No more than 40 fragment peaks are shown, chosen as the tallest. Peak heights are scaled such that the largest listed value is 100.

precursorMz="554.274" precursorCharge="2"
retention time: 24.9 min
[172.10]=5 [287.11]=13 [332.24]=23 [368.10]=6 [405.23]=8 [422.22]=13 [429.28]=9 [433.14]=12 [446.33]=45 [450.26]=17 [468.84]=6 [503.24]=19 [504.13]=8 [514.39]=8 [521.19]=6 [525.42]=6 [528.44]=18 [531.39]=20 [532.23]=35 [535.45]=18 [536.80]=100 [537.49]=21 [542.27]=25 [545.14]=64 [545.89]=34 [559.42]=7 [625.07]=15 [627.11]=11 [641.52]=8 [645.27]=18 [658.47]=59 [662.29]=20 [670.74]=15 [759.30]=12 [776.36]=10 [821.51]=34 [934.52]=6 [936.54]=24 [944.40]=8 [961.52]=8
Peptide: GNDYVLNGQK (confidence 0.99)
Modifications: none
Calculated monoisotopic mass: 1106.5356 Da
From protein: Medium-chain specific acyl-CoA dehydrogenase, mitochondrial (A0A8W8KTG8)
Protein positions: 176-185
Protein's organism: Magallana gigas
Measured neutral mass: 1106.533 Da
Order taken from the database: G1-N2, G8-Q9
Annotated peaks:
b2: 172.10
b3: 287.11
y3: 332.24
a4: 422.22
y4-NH3: 429.28
b4-NH3: 433.14
y4: 446.33
b4: 450.26
y8(2+): 468.84
a5: 521.19
b5-NH3: 532.23
y5-NH3: 542.27
precursor-H2O(2+): 545.14
y5: 559.42
b6-NH3: 645.27
y6: 658.47
b6: 662.29
b7-NH3: 759.30
b7: 776.36
y7: 821.51
y8: 936.54
b9-NH3: 944.40
b9: 961.52

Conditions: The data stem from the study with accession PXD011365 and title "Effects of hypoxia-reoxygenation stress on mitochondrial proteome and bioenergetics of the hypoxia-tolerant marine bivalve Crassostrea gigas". The origin of the sample is Magallana gigas. The sample: material: gill mitochondria. Digestion protease: trypsin. MS/MS fragmentation: CID. The fragment scans are low resolution (about ±0.5 m/z).